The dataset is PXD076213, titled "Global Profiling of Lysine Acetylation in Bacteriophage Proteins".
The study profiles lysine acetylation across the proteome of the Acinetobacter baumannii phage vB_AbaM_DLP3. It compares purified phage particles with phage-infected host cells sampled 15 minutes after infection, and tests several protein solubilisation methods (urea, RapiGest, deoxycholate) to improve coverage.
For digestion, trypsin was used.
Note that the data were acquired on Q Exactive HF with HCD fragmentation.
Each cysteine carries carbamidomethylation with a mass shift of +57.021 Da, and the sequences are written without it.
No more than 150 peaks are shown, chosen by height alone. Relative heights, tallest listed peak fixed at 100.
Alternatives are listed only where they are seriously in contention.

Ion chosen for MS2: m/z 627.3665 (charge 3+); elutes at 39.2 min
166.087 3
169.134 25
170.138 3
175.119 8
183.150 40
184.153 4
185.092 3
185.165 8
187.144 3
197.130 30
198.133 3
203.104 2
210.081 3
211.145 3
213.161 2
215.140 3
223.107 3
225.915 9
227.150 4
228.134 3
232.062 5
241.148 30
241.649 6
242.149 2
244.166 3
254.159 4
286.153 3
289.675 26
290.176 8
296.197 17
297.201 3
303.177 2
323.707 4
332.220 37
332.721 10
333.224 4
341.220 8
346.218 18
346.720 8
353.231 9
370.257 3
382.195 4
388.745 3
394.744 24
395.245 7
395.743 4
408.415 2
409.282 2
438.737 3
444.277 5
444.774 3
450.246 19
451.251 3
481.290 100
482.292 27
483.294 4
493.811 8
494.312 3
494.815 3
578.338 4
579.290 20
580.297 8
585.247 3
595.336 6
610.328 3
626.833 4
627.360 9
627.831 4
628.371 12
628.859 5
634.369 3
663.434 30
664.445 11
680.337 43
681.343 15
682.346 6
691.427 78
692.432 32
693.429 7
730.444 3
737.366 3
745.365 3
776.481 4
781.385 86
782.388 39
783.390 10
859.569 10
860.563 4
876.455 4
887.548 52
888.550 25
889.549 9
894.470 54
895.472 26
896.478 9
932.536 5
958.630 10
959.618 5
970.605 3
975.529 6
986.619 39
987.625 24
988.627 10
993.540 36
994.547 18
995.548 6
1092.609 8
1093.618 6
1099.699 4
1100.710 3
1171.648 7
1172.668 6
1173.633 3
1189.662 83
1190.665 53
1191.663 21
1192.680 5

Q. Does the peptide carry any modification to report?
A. No, there is none to report.

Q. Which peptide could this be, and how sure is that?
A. RPVQPIPVVLTTEFQR (prob. 99%)

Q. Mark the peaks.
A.
169.134 → internal PV-CO
170.138 → internal PV-CO iso1
175.119 → y1
183.150 → internal PI-CO
184.153 → internal PI-CO iso1
185.092 → internal TT-H2O
185.165 → internal VL-CO
187.144 → internal LT-CO
197.130 → internal PV
198.133 → internal PV iso1
203.104 → internal TT
211.145 → internal PI
213.161 → internal VL
215.140 → internal LT
228.134 → internal VQ
241.148 → b4^2+
241.649 → b4^2+ iso1
242.149 → b4^2+ iso2
254.159 → b2
286.153 → y2-NH3
289.675 → b5^2+
290.176 → b5^2+ iso1
296.197 → internal PVV
297.201 → internal PVV iso1
303.177 → y2
346.218 → b6^2+
346.720 → b6^2+ iso1
353.231 → b3
382.195 → y6-H2O^2+
394.744 → b7^2+
395.245 → b7^2+ iso1
395.743 → b7^2+ iso2
409.282 → internal IPVV
438.737 → y7-H2O^2+
444.277 → b8^2+
444.774 → b8^2+ iso1
450.246 → y3
451.251 → y3 iso1
481.290 → b4
482.292 → b4 iso1
483.294 → b4 iso2
493.811 → b9^2+
494.312 → b9^2+ iso1
494.815 → b9^2+ iso2
578.338 → b5
579.290 → y4
580.297 → y4 iso1
595.336 → y10^2+
663.434 → a6
680.337 → y5
681.343 → y5 iso1
682.346 → y5 iso2
691.427 → b6
692.432 → b6 iso1
693.429 → b6 iso2
781.385 → y6
782.388 → y6 iso1
783.390 → y6 iso2
876.455 → y7-H2O
887.548 → b8
888.550 → b8 iso1
889.549 → b8 iso2
894.470 → y7
895.472 → y7 iso1
896.478 → y7 iso2
975.529 → y8-H2O
986.619 → b9
987.625 → b9 iso1
988.627 → b9 iso2
993.540 → y8
994.547 → y8 iso1
995.548 → y8 iso2
1092.609 → y9
1093.618 → y9 iso1
1099.699 → b10
1100.710 → b10 iso1
1171.648 → y10-H2O
1189.662 → y10
1190.665 → y10 iso1
1191.663 → y10 iso2

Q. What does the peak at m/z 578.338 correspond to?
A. The peak at m/z 578.338 belongs to b5, i.e. the first 5 residues (RPVQP), charge 1+.